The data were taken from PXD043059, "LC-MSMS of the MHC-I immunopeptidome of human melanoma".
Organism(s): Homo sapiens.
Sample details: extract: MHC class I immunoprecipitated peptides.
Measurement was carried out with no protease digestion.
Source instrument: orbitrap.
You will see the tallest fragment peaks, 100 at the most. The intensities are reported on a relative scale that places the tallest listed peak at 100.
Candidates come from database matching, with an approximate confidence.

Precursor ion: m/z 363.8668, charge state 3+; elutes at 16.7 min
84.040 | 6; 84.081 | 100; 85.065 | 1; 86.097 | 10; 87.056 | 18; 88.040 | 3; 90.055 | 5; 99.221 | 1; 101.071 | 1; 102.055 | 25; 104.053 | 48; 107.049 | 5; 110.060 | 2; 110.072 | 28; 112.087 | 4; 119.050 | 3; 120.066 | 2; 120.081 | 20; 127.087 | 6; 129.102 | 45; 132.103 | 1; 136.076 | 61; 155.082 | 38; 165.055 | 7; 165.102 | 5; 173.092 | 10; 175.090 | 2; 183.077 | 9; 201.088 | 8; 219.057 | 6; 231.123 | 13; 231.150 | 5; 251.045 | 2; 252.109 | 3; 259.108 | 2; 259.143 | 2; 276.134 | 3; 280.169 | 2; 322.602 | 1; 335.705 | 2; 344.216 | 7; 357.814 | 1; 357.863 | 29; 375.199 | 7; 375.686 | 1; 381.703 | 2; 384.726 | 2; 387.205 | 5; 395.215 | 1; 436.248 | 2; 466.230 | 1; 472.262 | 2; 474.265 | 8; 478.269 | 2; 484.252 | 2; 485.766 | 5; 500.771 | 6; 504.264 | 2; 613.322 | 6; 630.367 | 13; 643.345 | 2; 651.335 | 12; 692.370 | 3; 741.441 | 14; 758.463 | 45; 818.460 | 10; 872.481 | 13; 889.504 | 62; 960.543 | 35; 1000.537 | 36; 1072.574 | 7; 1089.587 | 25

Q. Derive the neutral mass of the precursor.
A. The expression (m/z − 1.00728) × 3 evaluates to 1088.579 Da.

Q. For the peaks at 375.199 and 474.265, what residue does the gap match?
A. That is a gap of 99.066, so it matches valine (V) (residue mass 99.068).

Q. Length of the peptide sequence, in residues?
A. Peptide length = 9 residues.

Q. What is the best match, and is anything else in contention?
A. EAMKRVREA
Probability: 99%

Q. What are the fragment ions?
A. 84.08: immonium K-NH3, 90.06: y1, 102.06: a1, 104.05: immonium M, 112.09: immonium R-NH3, 173.09: a2, 183.08: b2-H2O, 201.09: b2, 357.86: parent-H2O^3, 375.20: y3, 436.25: b7^2, 472.26: y8-NH3^2, 474.27: y4, 500.77: b8^2, 630.37: y5, 741.44: y6-NH3, 758.46: y6, 872.48: y7-NH3, 889.50: y7, 960.54: y8, 1000.54: b8, 1089.59: parent

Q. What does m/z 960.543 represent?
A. Peak m/z 960.543 -> y8: the last 8 residues (AMKRVREA), charge 1+.

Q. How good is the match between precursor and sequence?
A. The computed m/z is 363.8660; the error is therefore +2.3 ppm.